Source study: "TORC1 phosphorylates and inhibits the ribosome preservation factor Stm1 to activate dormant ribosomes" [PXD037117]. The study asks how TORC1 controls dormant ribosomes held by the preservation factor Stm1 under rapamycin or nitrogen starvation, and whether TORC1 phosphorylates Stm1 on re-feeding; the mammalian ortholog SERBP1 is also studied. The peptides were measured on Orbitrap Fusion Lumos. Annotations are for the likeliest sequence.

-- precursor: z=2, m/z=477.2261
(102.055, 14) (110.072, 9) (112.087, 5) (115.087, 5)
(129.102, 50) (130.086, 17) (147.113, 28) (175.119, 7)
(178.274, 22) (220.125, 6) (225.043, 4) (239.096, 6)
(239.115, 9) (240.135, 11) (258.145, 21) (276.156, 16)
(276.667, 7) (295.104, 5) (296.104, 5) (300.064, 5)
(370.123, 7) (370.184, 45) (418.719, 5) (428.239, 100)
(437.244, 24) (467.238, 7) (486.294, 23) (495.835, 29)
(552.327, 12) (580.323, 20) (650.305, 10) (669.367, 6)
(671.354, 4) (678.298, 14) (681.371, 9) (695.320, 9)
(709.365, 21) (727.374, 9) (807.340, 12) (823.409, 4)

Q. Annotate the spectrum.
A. y1 +K 147.113; y2 +E 276.156; b2 +KE 258.145; b5 +PRS(+79.97) 678.298; b6 +E 807.340; y1-H2O 129.102; y1-NH3 130.086; y6-H3PO4 727.374; b2-H2O 240.135; b5-H3PO4 580.323; b6-H3PO4 709.365; a5 650.305; p-H3PO4²⁺ 428.239; immonium E 102.055; immonium R-NH3 112.087

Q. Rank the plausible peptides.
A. {"KEPRS(+79.97)EK": "98%"}

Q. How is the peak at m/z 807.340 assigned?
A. The peak at m/z 807.340 is the ion b6, which here means the first 6 residues (KEPRSE), charge 1+.

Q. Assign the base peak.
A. At m/z 428.239 the ion is p-H3PO4²⁺, which denotes the whole peptide after loss of phosphoric acid.

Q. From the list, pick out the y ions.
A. y1 and y2.